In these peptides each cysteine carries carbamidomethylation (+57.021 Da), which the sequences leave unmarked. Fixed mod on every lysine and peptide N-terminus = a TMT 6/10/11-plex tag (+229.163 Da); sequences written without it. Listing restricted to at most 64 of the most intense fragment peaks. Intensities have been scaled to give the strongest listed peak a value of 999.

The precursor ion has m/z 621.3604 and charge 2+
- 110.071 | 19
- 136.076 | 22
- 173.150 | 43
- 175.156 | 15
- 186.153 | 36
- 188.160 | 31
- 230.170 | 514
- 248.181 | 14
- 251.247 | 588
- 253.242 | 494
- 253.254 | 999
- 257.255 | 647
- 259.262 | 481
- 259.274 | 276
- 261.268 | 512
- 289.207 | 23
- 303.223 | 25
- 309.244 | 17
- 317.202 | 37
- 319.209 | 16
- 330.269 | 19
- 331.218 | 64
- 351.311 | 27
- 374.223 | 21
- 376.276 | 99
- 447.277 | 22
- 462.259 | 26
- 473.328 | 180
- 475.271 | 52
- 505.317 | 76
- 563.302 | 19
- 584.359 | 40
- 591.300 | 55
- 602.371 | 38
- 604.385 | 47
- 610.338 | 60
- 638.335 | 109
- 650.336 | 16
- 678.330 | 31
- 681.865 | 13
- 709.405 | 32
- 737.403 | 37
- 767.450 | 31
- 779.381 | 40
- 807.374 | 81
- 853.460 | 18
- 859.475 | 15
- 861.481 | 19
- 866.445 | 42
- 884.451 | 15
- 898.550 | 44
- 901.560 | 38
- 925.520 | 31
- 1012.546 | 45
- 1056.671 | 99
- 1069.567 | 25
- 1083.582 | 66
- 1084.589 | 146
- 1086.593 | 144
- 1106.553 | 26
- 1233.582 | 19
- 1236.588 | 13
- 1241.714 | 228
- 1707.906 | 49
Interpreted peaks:
| m/z | ion |
|---|---|
| 376.276 | y1 |
| 505.317 | y2 |
| 604.385 | y3 |
| 767.450 | y4 |
| 925.520 | y6 |
| 317.202 | b1 |
| 374.223 | b2 |
| 475.271 | b3 |
| 638.335 | b4 |
| 737.403 | b5 |
| 866.445 | b6 |
| 289.207 | a1 |
| 447.277 | a3 |
| 610.338 | a4 |
| 709.405 | a5 |
| 1241.714 | p |
| 136.076 | imm. Y |
| 230.170 | whole tag |
Proposed sequence: SGTYVEK (fairly high)
PTMs: only the fixed ones; Molecular formula: C50[13C]8H94N10[15N]2O17; Calculated mass: 1240.7069 Da; Share of listed intensity explained: 21%; Bonds covered: 6 of 6; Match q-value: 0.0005; Source protein: Ras-related protein Rab-43 (MGAL_10B005421, A0A8B6GN73); Location: 39-45
Further peaks fit a co-eluting peptide: TMESEPKEPK (3+), giving b2 462.259, y2 473.328, b3 591.300, y3 602.371, b4 678.330, b5 807.374

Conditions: The sample was prepared from Mytilus galloprovincialis. Experimental condition: material: oocytes; multiplexed conditions: seawater control, DMSO 1.5 M, ethylene glycol 1.5 M, each cryoprotectant with flash freezing or monitored slow freezing; fraction: 3. The protein sample was treated with trypsin for digestion. For these measurements the instrument was LTQ Orbitrap Elite.